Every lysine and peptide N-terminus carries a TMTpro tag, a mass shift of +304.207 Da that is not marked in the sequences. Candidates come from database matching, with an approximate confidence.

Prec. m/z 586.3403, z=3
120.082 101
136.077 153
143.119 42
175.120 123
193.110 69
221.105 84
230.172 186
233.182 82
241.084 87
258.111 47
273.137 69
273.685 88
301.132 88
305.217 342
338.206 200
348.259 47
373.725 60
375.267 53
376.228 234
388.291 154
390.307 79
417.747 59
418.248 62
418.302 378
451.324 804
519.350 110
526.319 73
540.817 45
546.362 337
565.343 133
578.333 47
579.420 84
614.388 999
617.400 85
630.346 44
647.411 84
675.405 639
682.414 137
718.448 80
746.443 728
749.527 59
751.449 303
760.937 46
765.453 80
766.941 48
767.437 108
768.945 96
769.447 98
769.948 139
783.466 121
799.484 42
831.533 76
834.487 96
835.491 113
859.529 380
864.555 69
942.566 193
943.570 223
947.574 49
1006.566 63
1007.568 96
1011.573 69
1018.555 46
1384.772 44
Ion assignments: 451.324 y1 | 614.388 y2 | 751.449 y3 | 376.228 y3 2+ | 1011.573 y5 | 418.302 b1 | 546.362 b2 | 675.405 b3 | 746.443 b4 | 859.529 b5 | 1006.566 b6 | 834.487 y4-CH4SO | 947.574 y5-CH4SO | 942.566 b6-CH4SO | 390.307 a1 | 647.411 a3 | 718.448 a4 | 831.533 a5 | 258.111 QE internal | 273.137 HY-CO internal | 301.132 HY internal | 136.077 Imm-Y | 305.217 tag ion | 943.570 b6-CH4SO 13C
Assignment: LQEALM[Oxidation]HYK 0.99
Monoisotopic mass: 1755.9839 Da
Precursor mass error: +8.6 ppm
Explained intensity: 65%
Bond coverage: 8 of 8
Protein's organism: Mus musculus
Residues the ladder does not order: none

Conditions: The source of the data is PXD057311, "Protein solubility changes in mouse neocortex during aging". The sample under study is from Mus musculus. The study examines how protein solubility changes in mouse neocortex during aging, profiling the insoluble proteome (insolubilome) as a readout of proteostasis. Neocortex tissue fractions from mice of different ages were labelled with 18-plex TMT, pooled and fractionated, so every run contains all conditions. Sample conditions: run type: fraction series; material: neocortex; fraction: basic pH fraction 20. The peptides come from proteins digested with trypsin. These are HCD spectra acquired on Orbitrap Exploris 480.